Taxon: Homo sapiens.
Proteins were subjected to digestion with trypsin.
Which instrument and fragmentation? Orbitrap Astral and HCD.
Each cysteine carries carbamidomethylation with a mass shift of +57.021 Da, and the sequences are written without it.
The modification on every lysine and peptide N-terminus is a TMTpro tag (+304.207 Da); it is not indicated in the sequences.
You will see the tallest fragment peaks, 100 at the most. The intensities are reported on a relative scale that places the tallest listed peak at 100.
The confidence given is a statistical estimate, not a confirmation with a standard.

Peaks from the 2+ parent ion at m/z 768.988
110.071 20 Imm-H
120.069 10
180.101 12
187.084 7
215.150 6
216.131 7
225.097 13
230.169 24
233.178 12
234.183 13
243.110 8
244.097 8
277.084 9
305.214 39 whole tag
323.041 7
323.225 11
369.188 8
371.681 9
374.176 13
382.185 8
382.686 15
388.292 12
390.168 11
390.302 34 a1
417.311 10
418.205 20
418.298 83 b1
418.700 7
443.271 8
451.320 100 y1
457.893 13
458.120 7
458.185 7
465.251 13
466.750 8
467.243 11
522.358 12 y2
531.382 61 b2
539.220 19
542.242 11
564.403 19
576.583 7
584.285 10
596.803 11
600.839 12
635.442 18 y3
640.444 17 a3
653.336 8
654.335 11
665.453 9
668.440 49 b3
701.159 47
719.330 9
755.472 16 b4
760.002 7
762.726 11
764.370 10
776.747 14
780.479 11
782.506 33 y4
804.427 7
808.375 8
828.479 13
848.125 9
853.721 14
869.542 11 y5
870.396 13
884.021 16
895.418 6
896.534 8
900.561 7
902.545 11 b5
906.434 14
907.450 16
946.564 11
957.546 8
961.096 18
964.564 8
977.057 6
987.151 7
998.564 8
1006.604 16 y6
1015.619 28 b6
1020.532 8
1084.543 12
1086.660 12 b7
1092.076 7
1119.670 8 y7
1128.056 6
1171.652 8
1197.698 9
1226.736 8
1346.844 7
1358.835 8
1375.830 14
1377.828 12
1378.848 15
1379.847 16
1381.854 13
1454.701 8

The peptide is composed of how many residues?
A total of 8 residues.

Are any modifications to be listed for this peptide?
Modifications to report: none.

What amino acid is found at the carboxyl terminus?
K = lysine.

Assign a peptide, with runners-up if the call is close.
#1 LLHSFLAK (99%)

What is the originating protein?
Acyl-coenzyme A thioesterase 9, mitochondrial (ACOT9, Q9Y305), residues 66 to 73.

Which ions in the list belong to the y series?
y1, y2, y3, y4, y5, y6 and y7.

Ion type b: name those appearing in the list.
b1, b2, b3, b4, b5, b6 and b7.